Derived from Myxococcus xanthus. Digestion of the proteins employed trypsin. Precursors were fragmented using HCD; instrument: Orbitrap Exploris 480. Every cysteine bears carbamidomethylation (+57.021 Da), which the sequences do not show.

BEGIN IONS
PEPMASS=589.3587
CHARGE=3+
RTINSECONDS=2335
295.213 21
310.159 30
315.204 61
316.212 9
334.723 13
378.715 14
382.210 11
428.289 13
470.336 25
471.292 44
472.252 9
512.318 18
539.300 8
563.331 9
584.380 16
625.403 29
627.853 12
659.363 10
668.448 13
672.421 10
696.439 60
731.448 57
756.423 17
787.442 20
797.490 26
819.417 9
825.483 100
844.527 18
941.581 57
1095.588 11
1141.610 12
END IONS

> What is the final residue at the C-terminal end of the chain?
K = lysine.

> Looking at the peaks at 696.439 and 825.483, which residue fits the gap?
The two peaks differ by 129.044; this matches glutamate (E), residue mass 129.043.

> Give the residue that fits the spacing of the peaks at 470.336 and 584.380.
A residue mass of 114.043, that of asparagine (N), matches the observed gap of 114.044.

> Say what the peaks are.
y4 (470.34) | y5 (584.38) | y6 (731.45) | y7 (844.53) | y8 (941.58) | y8++ (471.29) | b4 (512.32) | b5 (625.40) | b6 (696.44) | b7 (825.48) | a6 (668.45) | a7 (797.49) | internal PLFN (472.25)

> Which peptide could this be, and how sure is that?
LRLELAEPLFNPLLK
Reliability: high, 99%

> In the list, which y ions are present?
y4, y5, y6, y7 and y8.

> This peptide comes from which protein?
Tryptophan 2,3-dioxygenase (Q4VPT1), residues 13 to 27 (other genes whose proteins hold it: 2).

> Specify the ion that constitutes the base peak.
The m/z 825.483 peak is b7, meaning the first 7 residues (LRLELAE), charge 1+.